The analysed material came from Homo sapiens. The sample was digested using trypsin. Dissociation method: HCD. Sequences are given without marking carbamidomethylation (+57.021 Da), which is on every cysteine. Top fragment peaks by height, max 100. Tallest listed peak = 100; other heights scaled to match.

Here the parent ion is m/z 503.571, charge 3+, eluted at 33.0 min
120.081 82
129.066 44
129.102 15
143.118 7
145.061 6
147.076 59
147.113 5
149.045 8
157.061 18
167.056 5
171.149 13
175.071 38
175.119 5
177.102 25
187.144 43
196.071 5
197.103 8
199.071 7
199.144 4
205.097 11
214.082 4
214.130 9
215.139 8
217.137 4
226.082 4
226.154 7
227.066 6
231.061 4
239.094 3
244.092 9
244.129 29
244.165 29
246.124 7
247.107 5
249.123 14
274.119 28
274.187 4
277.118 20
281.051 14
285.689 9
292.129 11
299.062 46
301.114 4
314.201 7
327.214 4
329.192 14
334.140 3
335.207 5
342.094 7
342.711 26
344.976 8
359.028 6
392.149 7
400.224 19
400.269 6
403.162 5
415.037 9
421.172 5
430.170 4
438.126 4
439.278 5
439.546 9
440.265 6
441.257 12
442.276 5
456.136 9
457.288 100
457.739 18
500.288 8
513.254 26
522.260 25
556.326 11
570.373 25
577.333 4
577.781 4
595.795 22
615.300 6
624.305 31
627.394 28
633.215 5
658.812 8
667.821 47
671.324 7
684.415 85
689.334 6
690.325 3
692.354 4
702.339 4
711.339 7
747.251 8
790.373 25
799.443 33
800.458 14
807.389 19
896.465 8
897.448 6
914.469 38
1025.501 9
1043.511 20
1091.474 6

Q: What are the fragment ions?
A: y1 (147.113) | y2 (244.165) | y3 (400.269) | y4 (457.288) | y5 (570.373) | y5(2+) (285.689) | y6 (627.394) | y6(2+) (314.201) | y7 (684.415) | y7(2+) (342.711) | y8 (799.443) | y8(2+) (400.224) | y9 (914.469) | y9(2+) (457.739) | y10 (1043.511) | y10(2+) (522.260) | y11(2+) (595.795) | y12(2+) (624.305) | y13(2+) (667.821) | y14(2+) (711.339) | b2 (175.071) | y1-H2O (129.102) | y2-H2O (226.154) | y4-H2O (439.278) | y4-NH3 (440.265) | y9-H2O (896.465) | y9-NH3 (897.448) | y10-H2O (1025.501) | y10-H2O(2+) (513.254) | y12-H2O(2+) (615.300) | y13-H2O(2+) (658.812) | b2-H2O (157.061) | b3-H2O (244.092) | b4-H2O (301.114) | a2 (147.076) | internal SG (145.061) | internal GF-CO (177.102) | internal GF (205.097) | internal GR (214.130) | internal DD (231.061) | internal FQ[Deamidated]-CO (249.123) | internal SGF-H2O (274.119) | internal FQ[Deamidated] (277.118) | internal SGF (292.129) | internal LGR (327.214) | internal GFQ[Deamidated] (334.140) | internal FQ[Deamidated]D (392.149) | internal SGFQ[Deamidated] (421.172) | F immonium (120.081)

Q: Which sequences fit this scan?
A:
1) SSSGFQ[Deamidated]DDGGLGRPK | 0.99

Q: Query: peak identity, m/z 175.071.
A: The annotation at m/z 175.071 is b2, which stands for the first 2 residues (SS), charge 1+.